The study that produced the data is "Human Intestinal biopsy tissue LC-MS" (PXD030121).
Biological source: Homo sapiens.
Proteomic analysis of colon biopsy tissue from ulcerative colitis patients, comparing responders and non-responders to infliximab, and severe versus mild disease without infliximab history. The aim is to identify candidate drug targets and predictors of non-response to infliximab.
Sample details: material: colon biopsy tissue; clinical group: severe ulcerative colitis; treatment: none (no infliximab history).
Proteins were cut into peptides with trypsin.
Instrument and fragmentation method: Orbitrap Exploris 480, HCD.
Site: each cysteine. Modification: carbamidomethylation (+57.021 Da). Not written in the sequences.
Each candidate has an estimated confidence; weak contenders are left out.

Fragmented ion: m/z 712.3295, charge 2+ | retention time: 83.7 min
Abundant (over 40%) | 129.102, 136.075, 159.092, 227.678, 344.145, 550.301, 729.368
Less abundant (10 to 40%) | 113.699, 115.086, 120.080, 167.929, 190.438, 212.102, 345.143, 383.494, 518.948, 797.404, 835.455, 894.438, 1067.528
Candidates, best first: {"DDIWPNPLQYY": "favoured"}
Fragment ions: 345.143 -> y2, 894.438 -> y7, 344.145 -> b3, 550.301 -> internal PNPLQ, 136.075 -> imm Y, 159.092 -> imm W